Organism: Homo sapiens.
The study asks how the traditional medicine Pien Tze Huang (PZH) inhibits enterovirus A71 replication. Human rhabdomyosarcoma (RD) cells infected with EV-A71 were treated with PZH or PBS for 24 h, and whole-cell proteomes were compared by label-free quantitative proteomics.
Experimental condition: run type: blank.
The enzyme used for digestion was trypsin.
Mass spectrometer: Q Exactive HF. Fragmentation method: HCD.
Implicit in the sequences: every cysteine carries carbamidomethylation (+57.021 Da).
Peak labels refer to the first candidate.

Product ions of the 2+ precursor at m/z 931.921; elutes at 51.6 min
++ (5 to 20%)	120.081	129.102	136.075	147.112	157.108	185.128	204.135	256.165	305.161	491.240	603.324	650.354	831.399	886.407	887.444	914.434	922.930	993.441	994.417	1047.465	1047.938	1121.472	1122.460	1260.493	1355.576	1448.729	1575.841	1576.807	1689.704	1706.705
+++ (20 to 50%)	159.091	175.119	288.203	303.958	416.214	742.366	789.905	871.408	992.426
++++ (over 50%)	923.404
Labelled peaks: [(175.119, "y(1)+"), (742.366, "y(5)+"), (871.408, "y(6)+"), (1260.493, "y(9)+"), (1706.705, "y(13)+"), (603.324, "b(5)+"), (992.426, "b(8)+"), (1121.472, "b(9)+"), (1355.576, "b(11)+"), (157.108, "y(1)-H2O+"), (305.161, "y(2)-NH3+"), (491.240, "y(3)-NH3+"), (1689.704, "y(13)-NH3+"), (923.404, "p-NH3++"), (120.081, "immonium F"), (159.091, "immonium W")]
Likeliest peptide: RVFAECNDESFWFR - 0.90
Elemental formula: C84H115N23O24S
Theoretical neutral mass: 1861.8206 Da
Bonds covered: 6 of 13
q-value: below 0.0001
Taxon: Homo sapiens
Order not shown by the fragments: V2-E5, C6-D8, S10-F11, W12-F13